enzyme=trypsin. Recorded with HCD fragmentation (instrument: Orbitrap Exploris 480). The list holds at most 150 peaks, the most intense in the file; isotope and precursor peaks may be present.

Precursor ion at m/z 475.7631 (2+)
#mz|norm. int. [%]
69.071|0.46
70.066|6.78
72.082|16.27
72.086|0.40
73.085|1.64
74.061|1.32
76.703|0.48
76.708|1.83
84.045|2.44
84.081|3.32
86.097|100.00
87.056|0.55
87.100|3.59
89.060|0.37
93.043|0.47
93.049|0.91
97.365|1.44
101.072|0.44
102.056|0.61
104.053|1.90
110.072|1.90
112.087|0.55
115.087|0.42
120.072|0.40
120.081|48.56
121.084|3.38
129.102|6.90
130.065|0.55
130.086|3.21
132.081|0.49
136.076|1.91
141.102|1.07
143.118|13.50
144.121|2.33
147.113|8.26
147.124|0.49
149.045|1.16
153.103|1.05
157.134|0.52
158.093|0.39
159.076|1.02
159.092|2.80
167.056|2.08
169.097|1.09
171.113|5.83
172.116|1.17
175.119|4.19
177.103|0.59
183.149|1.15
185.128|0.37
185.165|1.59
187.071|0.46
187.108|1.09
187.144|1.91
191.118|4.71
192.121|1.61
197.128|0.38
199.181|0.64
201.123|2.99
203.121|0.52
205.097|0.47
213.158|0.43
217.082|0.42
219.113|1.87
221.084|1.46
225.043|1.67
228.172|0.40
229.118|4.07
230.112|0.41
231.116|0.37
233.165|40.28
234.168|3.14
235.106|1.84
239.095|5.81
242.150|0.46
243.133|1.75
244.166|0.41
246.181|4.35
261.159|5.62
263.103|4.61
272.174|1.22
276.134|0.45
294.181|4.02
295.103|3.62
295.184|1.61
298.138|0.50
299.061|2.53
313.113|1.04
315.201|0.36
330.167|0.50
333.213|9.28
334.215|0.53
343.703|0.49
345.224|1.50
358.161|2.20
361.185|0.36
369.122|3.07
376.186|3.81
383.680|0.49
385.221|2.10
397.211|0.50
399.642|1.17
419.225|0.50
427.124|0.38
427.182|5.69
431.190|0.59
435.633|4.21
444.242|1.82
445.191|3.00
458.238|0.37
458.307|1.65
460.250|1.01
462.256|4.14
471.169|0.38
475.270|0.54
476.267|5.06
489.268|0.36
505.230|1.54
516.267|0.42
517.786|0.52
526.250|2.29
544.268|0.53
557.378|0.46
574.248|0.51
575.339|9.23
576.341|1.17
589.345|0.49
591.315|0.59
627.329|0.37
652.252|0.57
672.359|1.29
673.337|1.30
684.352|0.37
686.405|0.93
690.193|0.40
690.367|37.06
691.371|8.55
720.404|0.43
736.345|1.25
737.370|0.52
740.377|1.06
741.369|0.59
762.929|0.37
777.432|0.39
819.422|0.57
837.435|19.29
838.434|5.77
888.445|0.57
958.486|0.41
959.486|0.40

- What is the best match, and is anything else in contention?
  LFDLESVK
Estimated confidence: confident

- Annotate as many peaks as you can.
  imm(V) = 72.082 | imm(V) M+1 = 73.085 | imm(E-H2O) = 84.045 | imm(K-NH3) = 84.081 | imm(L/I) = 86.097 | imm(L/I) M+1 = 87.100 | imm(E) = 102.056 | imm(F) = 120.081 | imm(F) M+1 = 121.084 | y_1-H2O = 129.102 | y_1-NH3 = 130.086 | y_1 = 147.113 | internal SV-H2O = 169.097 | internal SV = 187.108 | internal DL-CO = 201.123 | internal ES = 217.082 | y_2-H2O = 228.172 | internal DL = 229.118 | a_2 = 233.165 | a_2 M+1 = 234.168 | internal FD-CO = 235.106 | internal LE = 243.133 | y_2 = 246.181 | b_2 = 261.159 | internal FD = 263.103 | y_3-H2O = 315.201 | internal LES = 330.167 | y_3 = 333.213 | y_3 M+1 = 334.215 | internal DLE = 358.161 | b_3 = 376.186 | y_7++ = 419.225 | y_4-H2O = 444.242 | internal DLES = 445.191 | y_4 = 462.256 | b_4 = 489.268 | internal FDLE = 505.230 | y_5 = 575.339 | y_5 M+1 = 576.341 | y_6-H2O = 672.359 | y_6-NH3 = 673.337 | y_6 = 690.367 | y_6 M+1 = 691.371 | y_7-H2O = 819.422 | y_7 = 837.435 | y_7 M+1 = 838.434